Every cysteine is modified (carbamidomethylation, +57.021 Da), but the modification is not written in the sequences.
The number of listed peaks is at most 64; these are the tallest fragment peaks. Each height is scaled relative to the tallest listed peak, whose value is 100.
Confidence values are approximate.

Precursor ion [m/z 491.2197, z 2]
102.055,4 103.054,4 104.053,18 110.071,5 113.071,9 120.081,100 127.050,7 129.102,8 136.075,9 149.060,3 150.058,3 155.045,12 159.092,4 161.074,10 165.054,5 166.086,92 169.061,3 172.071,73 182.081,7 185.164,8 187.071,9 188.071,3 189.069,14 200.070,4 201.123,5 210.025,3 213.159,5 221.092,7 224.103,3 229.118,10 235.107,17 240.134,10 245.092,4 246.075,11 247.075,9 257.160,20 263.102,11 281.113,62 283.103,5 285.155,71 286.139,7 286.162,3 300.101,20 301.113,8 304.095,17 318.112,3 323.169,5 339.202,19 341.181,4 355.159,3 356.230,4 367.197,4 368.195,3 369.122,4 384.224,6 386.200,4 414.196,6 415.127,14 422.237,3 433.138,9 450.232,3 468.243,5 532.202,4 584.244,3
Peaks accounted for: 166.086 y1, 281.113 y2, 172.071 b2, 285.155 b3, 384.224 b4, 263.102 y2-H2O, 155.045 b2-NH3, 367.197 b4-NH3, 257.160 a3, 356.230 a4, 161.074 internal GM-CO, 169.061 internal EG-H2O, 185.164 internal LV-CO, 187.071 internal EG, 189.069 internal GM, 201.123 internal VE-CO, 213.159 internal LV, 229.118 internal VE, 247.075 internal MD, 286.139 internal VEG, 300.101 internal EGM-H2O, 304.095 internal GMD, 318.112 internal EGM, 433.138 internal EGMD, 102.055 E immonium, 104.053 M immonium, 120.081 F immonium
Best match: GNLVEGMDF (confident, 99%)
Molecular formula: C42H64N10O15S
Calculated monoisotopic mass: 980.4273 Da
Explained intensity: 74%
Bonds covered: 5 of 8
Observed mass: 980.425 Da

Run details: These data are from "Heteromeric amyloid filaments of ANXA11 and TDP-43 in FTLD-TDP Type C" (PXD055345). The specimen is from Homo sapiens. The sample: material: prefrontal cortex, sarkosyl-insoluble filament extract; clinical group: FTLD-TDP type C; extract: sarkosyl-insoluble, chymotrypsin digest; fraction: 2. Proteins were digested with chymotrypsin. How were the spectra acquired? On Q Exactive Plus, using HCD.